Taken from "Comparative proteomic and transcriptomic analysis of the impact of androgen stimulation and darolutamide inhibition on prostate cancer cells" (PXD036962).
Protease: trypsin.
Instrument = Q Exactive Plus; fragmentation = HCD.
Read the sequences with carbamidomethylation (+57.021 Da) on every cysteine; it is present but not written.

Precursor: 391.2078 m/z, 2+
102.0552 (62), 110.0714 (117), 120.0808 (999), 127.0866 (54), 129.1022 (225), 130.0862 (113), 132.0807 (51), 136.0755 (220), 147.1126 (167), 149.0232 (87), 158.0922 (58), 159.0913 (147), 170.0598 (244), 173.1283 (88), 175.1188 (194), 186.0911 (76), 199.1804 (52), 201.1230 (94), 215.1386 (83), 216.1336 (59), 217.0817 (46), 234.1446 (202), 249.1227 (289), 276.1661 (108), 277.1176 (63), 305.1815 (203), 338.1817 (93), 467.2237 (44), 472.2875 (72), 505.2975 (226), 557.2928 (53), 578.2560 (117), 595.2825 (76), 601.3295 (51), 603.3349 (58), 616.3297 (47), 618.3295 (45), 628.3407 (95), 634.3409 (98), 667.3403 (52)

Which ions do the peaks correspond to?
147.1126: y1 +K | 234.1446: y2 +S | 305.1815: y3 +A | 505.2975: y5 +SI | 634.3409: y6 +E | 277.1176: b2 +FE | 129.1022: y1-H2O | 130.0862: y1-NH3 | 216.1336: y2-H2O | 201.1230: y4-NH3²⁺ | 616.3297: y6-H2O | 249.1227: a2 | 217.0817: internal ES | 102.0552: E immonium | 120.0808: F immonium

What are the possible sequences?
* FESIASK | 0.99